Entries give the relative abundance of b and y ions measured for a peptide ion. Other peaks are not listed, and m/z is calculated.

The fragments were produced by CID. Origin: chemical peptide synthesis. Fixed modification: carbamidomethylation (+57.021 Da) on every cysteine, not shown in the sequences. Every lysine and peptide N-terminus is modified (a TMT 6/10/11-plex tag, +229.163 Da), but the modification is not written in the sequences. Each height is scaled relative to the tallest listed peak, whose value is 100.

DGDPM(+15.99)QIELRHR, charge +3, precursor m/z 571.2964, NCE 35
* 175.119|4 <y1>
* 291.185|4 <y4++>
* 312.178|3 <y2>
* 345.197|1 <b1>
* 476.278|2 <y7++>
* 517.246|70 <b3>
* 581.363|3 <y4>
* 598.322|100 <y9++>
* 614.298|1 <b4>
* 684.346|1 <y11++>
* 700.856|4 <b10++>
* 710.406|1 <y5>
* 761.334|1 <b5>
* 769.385|6 <b11++>

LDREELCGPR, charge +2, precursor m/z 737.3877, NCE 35
* 272.172|5 <y2>
* 329.193|8 <y3>
* 343.254|8 <b1>
* 436.737|5 <b5++>
* 458.281|100 <b2>
* 489.224|8 <y4>
* 493.279|3 <b6++>
* 508.751|84 <y8++>
* 566.264|10 <y9++>
* 573.295|13 <b7++>
* 602.308|89 <y5>
* 614.382|21 <b3>
* 650.332|29 <b9++>
* 731.350|19 <y6>
* 743.425|16 <b4>
* 860.393|24 <y7>
* 872.468|49 <b5>
* 985.552|6 <b6>
* 1016.494|43 <y8>
* 1131.521|2 <y9>
* 1145.582|3 <b7>
* 1202.604|8 <b8>
* 1299.656|16 <b9>

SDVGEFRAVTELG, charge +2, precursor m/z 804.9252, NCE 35
* 317.202|4 <b1>
* 432.229|54 <b2>
* 510.769|6 <b7++>
* 511.269|7 <y9++>
* 531.298|7 <b3>
* 546.288|4 <b8++>
* 588.319|9 <b4>
* 589.319|2 <y6>
* 595.822|7 <b9++>
* 646.346|8 <b10++>
* 710.867|100 <b11++>
* 717.362|48 <b5>
* 745.420|7 <y7>
* 767.409|44 <b12++>
* 864.430|7 <b6>
* 892.489|40 <y8>
* 1020.531|2 <b7>
* 1021.531|3 <y9>
* 1078.553|14 <y10>
* 1177.621|42 <y11>
* 1190.637|3 <b9>
* 1292.648|4 <y12>
* 1420.727|2 <b11>

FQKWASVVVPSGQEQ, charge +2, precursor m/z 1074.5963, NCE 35
* 377.239|1 <b1>
* 645.284|61 <y6>
* 653.390|10 <b7++>
* 702.924|20 <b8++>
* 744.352|16 <y7>
* 752.458|31 <b9++>
* 800.984|2 <b10++>
* 822.451|2 <y13++>
* 843.421|2 <y8>
* 844.500|8 <b11++>
* 862.555|4 <b3>
* 873.011|2 <b12++>
* 886.481|1 <y14++>
* 937.040|13 <b13++>
* 942.489|1 <y9>
* 1001.562|48 <b14++>
* 1029.521|4 <y10>
* 1048.634|6 <b4>
* 1119.672|8 <b5>
* 1206.703|7 <b6>
* 1286.638|1 <y12>
* 1305.772|16 <b7>
* 1404.840|34 <b8>
* 1503.909|100 <b9>
* 1643.895|1 <y13>
* 1687.994|2 <b11>

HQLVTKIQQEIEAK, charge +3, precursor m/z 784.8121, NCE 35
* 248.147|2 <b2++>
* 345.223|2 <y4++>
* 367.229|22 <b1>
* 376.276|58 <y1>
* 447.313|45 <y2>
* 473.774|83 <y6++>
* 495.288|25 <b2>
* 537.803|2 <y7++>
* 576.355|50 <y3>
* 583.377|55 <b6++>
* 608.372|22 <b3>
* 639.919|58 <b7++>
* 689.440|55 <y4>
* 703.948|58 <b8++>
* 707.440|43 <b4>
* 767.977|43 <b9++>
* 772.974|12 <y9++>
* 808.488|12 <b5>
* 818.482|35 <y5>
* 823.498|60 <y10++>
* 832.498|100 <b10++>
* 873.032|40 <y11++>
* 889.040|38 <b11++>
* 929.574|70 <y12++>
* 946.541|30 <y6>
* 953.562|67 <b12++>
* 989.080|22 <b13++>
* 993.604|67 <y13++>
* 1074.599|27 <y7>
* 1165.746|5 <b6>
* 1187.683|15 <y8>
* 1278.830|5 <b7>

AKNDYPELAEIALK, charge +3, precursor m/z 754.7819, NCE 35
* 376.276|22 <y1>
* 386.758|2 <b3++>
* 444.271|100 <b4++>
* 489.360|34 <y2>
* 525.803|22 <b5++>
* 560.397|54 <y3>
* 574.329|5 <b6++>
* 606.874|3 <y9++>
* 638.851|26 <b7++>
* 658.465|2 <b2>
* 673.481|29 <y4>
* 688.405|1 <y10++>
* 695.393|34 <b8++>
* 730.911|32 <b9++>
* 795.432|69 <b10++>
* 802.524|19 <y5>
* 851.974|38 <b11++>
* 873.561|17 <y6>
* 887.535|47 <b4>
* 944.035|21 <b13++>
* 981.569|1 <y13++>
* 986.645|6 <y7>
* 1050.598|10 <b5>
* 1115.687|2 <y8>
* 1212.740|8 <y9>
* 1276.694|1 <b7>
* 1375.803|17 <y10>
* 1589.858|1 <b10>

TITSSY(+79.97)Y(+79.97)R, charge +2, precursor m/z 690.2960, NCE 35
* 331.218|16 <b1>
* 418.149|7 <y2>
* 444.302|35 <b2>
* 545.350|20 <b3>
* 632.382|100 <b4>
* 661.178|4 <y3>
* 719.414|4 <b5>
* 748.210|6 <y4>
* 835.242|18 <y5>
* 936.290|39 <y6>
* 962.443|6 <b6>
* 1049.374|11 <y7>
* 1205.473|10 <b7>

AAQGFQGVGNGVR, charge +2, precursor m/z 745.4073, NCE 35
* 274.187|5 <y2>
* 301.207|51 <b1>
* 329.685|1 <y7++>
* 331.209|5 <y3>
* 372.244|41 <b2>
* 393.714|2 <y8++>
* 445.252|15 <y4>
* 467.249|5 <y9++>
* 500.303|67 <b3>
* 502.273|32 <y5>
* 557.324|33 <b4>
* 595.307|2 <y12++>
* 601.342|10 <y6>
* 658.363|45 <y7>
* 704.393|45 <b5>
* 786.422|31 <y8>
* 832.451|68 <b6>
* 889.473|43 <b7>
* 933.490|30 <y9>
* 988.541|68 <b8>
* 990.512|100 <y10>
* 1045.563|22 <b9>
* 1118.570|56 <y11>
* 1159.606|15 <b10>
* 1189.607|93 <y12>
* 1216.627|13 <b11>
* 1315.696|49 <b12>

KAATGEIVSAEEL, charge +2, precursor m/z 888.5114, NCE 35
* 508.811|17 <b6++>
* 548.256|1 <y5>
* 565.353|35 <b7++>
* 587.428|5 <b1>
* 614.887|28 <b8++>
* 647.325|1 <y6>
* 658.465|36 <b2>
* 693.922|10 <b10++>
* 729.502|6 <b3>
* 758.443|93 <b11++>
* 760.409|2 <y7>
* 822.964|100 <b12++>
* 830.550|4 <b4>
* 1016.614|9 <b6>
* 1129.698|11 <b7>
* 1228.767|16 <b8>
* 1315.799|3 <b9>
* 1386.836|2 <b10>
* 1515.878|1 <b11>

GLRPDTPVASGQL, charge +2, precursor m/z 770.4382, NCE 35
* 287.192|1 <b1>
* 400.276|2 <b2>
* 404.214|1 <y4>
* 435.256|1 <b6++>
* 475.251|6 <y5>
* 533.316|7 <b8++>
* 556.377|11 <b3>
* 568.835|17 <b9++>
* 612.351|13 <b10++>
* 640.862|17 <b11++>
* 653.430|2 <b4>
* 671.372|12 <y7>
* 704.891|100 <b12++>
* 869.504|12 <b6>
* 984.500|3 <y10>
* 1065.625|16 <b8>
* 1136.662|14 <b9>
* 1140.601|1 <y11>
* 1223.695|5 <b10>
* 1280.716|9 <b11>

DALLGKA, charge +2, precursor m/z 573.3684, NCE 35
* 345.197|54 <b1>
* 365.755|1 <y5++>
* 401.273|1 <y6++>
* 416.234|40 <b2>
* 447.313|10 <y2>
* 504.334|75 <y3>
* 528.845|57 <b6++>
* 529.318|100 <b3>
* 617.418|64 <y4>
* 642.402|49 <b4>
* 699.424|8 <b5>
* 730.502|37 <y5>
* 801.540|52 <y6>

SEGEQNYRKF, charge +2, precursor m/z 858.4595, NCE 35
* 317.202|9 <b1>
* 446.245|25 <b2>
* 478.779|2 <y5++>
* 503.266|9 <b3>
* 523.344|25 <y2>
* 542.809|37 <y6++>
* 597.291|14 <b8++>
* 607.330|5 <y7++>
* 632.309|44 <b4>
* 635.841|100 <y8++>
* 679.445|12 <y3>
* 700.362|9 <y9++>
* 760.367|23 <b5>
* 775.920|88 <b9++>
* 842.509|23 <y4>
* 874.410|16 <b6>
* 956.552|12 <y5>
* 1037.474|11 <b7>
* 1084.610|42 <y6>
* 1193.575|21 <b8>
* 1213.653|5 <y7>
* 1270.674|44 <y8>
* 1399.717|12 <y9>